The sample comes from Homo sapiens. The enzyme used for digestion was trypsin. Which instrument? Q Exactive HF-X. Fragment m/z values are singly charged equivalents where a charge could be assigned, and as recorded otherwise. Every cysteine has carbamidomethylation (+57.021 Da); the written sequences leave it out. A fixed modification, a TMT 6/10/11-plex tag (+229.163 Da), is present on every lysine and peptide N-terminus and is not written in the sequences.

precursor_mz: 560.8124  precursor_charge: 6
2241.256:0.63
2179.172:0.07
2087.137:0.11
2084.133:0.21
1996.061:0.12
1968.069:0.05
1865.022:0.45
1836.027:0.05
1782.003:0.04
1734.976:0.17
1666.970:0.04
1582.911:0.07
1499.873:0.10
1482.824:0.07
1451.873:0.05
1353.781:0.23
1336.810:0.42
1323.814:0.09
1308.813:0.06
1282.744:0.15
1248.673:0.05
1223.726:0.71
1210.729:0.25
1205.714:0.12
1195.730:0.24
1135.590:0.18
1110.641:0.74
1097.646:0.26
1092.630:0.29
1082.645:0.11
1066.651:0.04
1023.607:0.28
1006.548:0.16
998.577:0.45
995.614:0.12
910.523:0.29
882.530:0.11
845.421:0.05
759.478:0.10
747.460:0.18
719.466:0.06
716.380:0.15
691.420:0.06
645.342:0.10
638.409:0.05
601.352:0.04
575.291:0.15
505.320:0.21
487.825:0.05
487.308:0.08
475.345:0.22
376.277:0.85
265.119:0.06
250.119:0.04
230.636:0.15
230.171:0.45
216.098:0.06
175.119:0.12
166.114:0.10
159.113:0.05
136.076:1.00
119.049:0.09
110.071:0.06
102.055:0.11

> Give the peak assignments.
  376.277 y1
  475.345 y2
  638.409 y3
  1282.744 y7
  1353.781 y8
  1482.824 y9
  747.460 b2
  910.523 b3
  1023.607 b4
  1110.641 b5
  1223.726 b6
  1336.810 b7
  1499.873 b8
  1092.630 b5-H2O
  1205.714 b6-H2O
  1582.911 b9-H2O
  719.466 a2
  882.530 a3
  995.614 a4
  1082.645 a5
  1195.730 a6
  1308.813 a7
  216.098 internal TN
  265.119 internal YT
  601.352 internal AGKD
  645.342 internal GKDD
  102.055 imm(E)
  136.076 imm(Y)
  230.171 intact tag

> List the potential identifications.
CKYISLIYTNYEAGKDDYVK (confidence 0.99)

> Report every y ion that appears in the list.
y1, y2, y3, y7, y8 and y9.